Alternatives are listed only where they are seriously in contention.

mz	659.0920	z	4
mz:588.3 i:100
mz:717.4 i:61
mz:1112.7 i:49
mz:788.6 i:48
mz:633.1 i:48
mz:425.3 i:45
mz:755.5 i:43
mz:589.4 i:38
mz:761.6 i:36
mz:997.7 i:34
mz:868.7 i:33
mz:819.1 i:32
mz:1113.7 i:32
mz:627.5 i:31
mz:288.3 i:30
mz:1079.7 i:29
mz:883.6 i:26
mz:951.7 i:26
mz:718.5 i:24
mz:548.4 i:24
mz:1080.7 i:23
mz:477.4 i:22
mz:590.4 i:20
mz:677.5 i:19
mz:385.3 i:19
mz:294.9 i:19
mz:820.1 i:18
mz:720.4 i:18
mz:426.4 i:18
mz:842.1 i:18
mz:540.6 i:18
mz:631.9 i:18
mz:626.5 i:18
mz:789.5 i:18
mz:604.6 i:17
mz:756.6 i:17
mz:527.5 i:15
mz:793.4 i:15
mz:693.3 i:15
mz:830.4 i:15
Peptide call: GSILRVELEDWAGKGAYAEYHLR
Confidence: high
Monoisotopic mass: 2632.3398 Da
Intensity explained: 77%
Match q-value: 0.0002
Protein's organism: Ovis aries
Precursor neutral mass: 2632.339 Da
Order not shown by the fragments: G1-R5, E7-L8, W11-A12, G15-A16, L22-R23
Ion assignments: y2+ = 288.3, y3+ = 425.3, y4+ = 588.3, y4++ = 294.9, y5+ = 717.4, y6+ = 788.6, y7+ = 951.7, y9+ = 1079.7, y10++ = 604.6, y11++ = 633.1, y13++ = 761.6, y14++ = 819.1, y15++ = 883.6, b5+ = 527.5, b6+ = 626.5, b8+ = 868.7, b9+ = 997.7, b10+ = 1112.7, b16++ = 842.1, y9++ or y14-H2O+++ = 540.6, b7+ or y19+++ = 755.5, y4+ 13C = 589.4, y5+ 13C = 718.5, y6+ 13C = 789.5, y9+ 13C = 1080.7, b10+ 13C = 1113.7

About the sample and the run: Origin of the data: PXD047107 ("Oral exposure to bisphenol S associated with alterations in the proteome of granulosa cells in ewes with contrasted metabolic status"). The sample is from Ovis aries. Proteins were digested with trypsin. Spectrometer: LTQ Orbitrap Velos. The fragment scans are low resolution (about ±0.5 m/z).